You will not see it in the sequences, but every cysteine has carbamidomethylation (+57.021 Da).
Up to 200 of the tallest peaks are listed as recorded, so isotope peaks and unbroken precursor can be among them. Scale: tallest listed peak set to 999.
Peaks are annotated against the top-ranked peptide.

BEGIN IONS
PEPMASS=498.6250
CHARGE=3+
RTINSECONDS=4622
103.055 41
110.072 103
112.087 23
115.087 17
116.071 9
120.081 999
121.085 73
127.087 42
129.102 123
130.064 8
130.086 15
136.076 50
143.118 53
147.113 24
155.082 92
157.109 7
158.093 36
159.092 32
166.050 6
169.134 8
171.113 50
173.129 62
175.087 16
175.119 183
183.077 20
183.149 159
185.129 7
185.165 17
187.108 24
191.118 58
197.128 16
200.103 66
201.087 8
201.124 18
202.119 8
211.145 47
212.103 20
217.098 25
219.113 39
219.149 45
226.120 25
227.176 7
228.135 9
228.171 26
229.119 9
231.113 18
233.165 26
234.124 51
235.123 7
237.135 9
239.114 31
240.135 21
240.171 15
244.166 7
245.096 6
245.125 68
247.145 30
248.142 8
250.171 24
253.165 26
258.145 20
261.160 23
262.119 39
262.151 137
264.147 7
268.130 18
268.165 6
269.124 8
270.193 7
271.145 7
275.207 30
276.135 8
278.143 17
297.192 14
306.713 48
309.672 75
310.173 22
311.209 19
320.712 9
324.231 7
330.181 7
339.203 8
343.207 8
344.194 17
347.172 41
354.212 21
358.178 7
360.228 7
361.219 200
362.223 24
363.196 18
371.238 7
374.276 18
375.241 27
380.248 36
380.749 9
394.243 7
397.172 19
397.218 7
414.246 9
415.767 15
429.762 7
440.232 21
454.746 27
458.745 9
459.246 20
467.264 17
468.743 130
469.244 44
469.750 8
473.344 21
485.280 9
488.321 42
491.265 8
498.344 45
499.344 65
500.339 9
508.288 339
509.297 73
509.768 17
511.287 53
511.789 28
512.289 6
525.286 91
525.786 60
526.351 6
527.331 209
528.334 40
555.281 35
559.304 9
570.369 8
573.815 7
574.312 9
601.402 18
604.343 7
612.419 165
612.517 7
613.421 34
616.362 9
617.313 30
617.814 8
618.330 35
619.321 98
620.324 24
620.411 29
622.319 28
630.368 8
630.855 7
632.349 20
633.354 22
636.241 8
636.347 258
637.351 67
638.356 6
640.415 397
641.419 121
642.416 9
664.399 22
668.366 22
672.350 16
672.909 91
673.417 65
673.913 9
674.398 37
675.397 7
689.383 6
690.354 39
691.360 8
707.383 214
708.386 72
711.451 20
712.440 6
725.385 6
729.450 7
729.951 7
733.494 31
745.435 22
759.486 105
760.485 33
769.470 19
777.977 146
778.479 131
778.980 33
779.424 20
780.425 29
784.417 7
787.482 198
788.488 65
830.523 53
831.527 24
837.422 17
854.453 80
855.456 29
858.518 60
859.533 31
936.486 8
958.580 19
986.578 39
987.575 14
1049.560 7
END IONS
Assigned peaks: 175.119 (y(1) +R), 262.151 (y(2) +S), 361.219 (y(3) +V), 508.288 (y(4) +F), 636.347 (y(5) +Q), 707.383 (y(6) +A), 854.453 (y(7) +F), 270.193 (b(2) +LR), 414.246 (b(4) +SG), 527.331 (b(5) +L), 640.415 (b(6) +L), 320.712 (b(6)^2), 787.482 (b(7) +F), 394.243 (b(7)^2), 858.518 (b(8) +A), 429.762 (b(8)^2), 986.578 (b(9) +Q), 157.109 (y(1)-H2O), 158.093 (y(1)-NH3), 245.125 (y(2)-NH3), 343.207 (y(3)-H2O), 344.194 (y(3)-NH3), 491.265 (y(4)-NH3), 618.330 (y(5)-H2O), 619.321 (y(5)-NH3), 309.672 (y(5)-H2O^2), 690.354 (y(6)-NH3), 837.422 (y(7)-NH3), 253.165 (b(2)-NH3), 127.087 (b(2)-NH3^2), 397.218 (b(4)-NH3), 769.470 (b(7)-H2O), 485.280 (b(9)-NH3^2), 612.419 (a(6)), 759.486 (a(7)), 830.523 (a(8)), 958.580 (a(9)), 143.118 (internal GL-CO), 171.113 (internal GL), 187.108 (internal VS), 191.118 (internal FA-CO), 200.103 (internal AQ), 219.113 (internal FA), 219.149 (internal FV-CO), 227.176 (internal LL), 233.165 (internal LF-CO), 240.135 (internal SGL-H2O), 247.145 (internal FV), 248.142 (internal QF-CO), 258.145 (internal SGL), 261.160 (internal LF), 276.135 (internal QF), 347.172 (internal FAQ), 112.087 (Imm-R-NH3), 120.081 (Imm-F), 121.085 (Imm-F iso1), 310.173 (y(5)-H2O^2 iso1), 362.223 (y(3) iso1), 509.297 (y(4) iso1), 528.334 (b(5) iso1), 613.421 (a(6) iso1), 620.324 (y(5)-NH3 iso1), 637.351 (y(5) iso1), 638.356 (y(5) iso2), 641.419 (b(6) iso1), 691.360 (y(6)-NH3 iso1), 708.386 (y(6) iso1), 760.485 (a(7) iso1), 788.488 (b(7) iso1), 831.527 (a(8) iso1), 855.456 (y(7) iso1), 987.575 (b(9) iso1)
Candidates:
* LRSGLLFAQFVSR, 0.99
Mods: none
Molecular formula: C69H112N20O17
Error: +1.2 ppm
Intensity explained: 62%
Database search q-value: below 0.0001
Protein match: ATP-dependent chaperone protein ClpB (clpB, Q1D2Z9)
Location: 115-127

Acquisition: Source species: Myxococcus xanthus DK 1622. The sample: strain: DK1622 derivative. The digesting enzyme was trypsin. Analysis was carried out on Q Exactive.